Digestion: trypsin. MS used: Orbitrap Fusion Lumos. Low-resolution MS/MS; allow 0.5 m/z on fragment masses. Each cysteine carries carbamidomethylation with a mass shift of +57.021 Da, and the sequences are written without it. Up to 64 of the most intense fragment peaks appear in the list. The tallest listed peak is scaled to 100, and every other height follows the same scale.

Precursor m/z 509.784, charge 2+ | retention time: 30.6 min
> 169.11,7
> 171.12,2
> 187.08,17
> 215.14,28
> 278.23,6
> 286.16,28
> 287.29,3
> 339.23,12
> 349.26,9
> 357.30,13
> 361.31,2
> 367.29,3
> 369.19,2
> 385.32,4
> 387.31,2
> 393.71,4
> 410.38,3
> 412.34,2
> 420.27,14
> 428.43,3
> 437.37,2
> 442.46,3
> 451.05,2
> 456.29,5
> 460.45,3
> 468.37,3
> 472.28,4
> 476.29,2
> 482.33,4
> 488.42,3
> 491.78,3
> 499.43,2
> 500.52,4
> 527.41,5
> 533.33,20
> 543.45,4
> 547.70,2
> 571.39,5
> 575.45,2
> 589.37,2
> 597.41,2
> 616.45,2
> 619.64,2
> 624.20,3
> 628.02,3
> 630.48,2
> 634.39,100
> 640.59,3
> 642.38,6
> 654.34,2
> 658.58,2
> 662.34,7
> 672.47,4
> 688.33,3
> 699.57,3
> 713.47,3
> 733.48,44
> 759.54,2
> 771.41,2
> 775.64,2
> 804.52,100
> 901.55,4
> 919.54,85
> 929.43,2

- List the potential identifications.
  VDAVTLAAMK (confident)

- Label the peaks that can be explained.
  187.08 -> a(2)+; 215.14 -> b(2)+; 278.23 -> y(2)+; 286.16 -> b(3)+; 349.26 -> y(3)+; 357.30 -> a(4)+; 385.32 -> b(4)+; 420.27 -> y(4)+; 468.37 -> b(5)-H2O+; 533.33 -> y(5)+; 571.39 -> a(6)+; 616.45 -> y(6)-H2O+; 634.39 -> y(6)+; 642.38 -> a(7)+; 713.47 -> a(8)+; 733.48 -> y(7)+; 804.52 -> y(8)+; 901.55 -> y(9)-H2O+; 919.54 -> y(9)+

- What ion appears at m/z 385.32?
  The peak at m/z 385.32 is assigned to b(4)+, which represents the first 4 residues (VDAV), charge 1+.

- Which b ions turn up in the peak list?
  b2, b3 and b4.

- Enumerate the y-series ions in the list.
  y2, y3, y4, y5, y6, y7, y8 and y9.

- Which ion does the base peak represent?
  The peak at m/z 804.52 comes from y(8)+, that is, the last 8 residues (AVTLAAMK), charge 1+.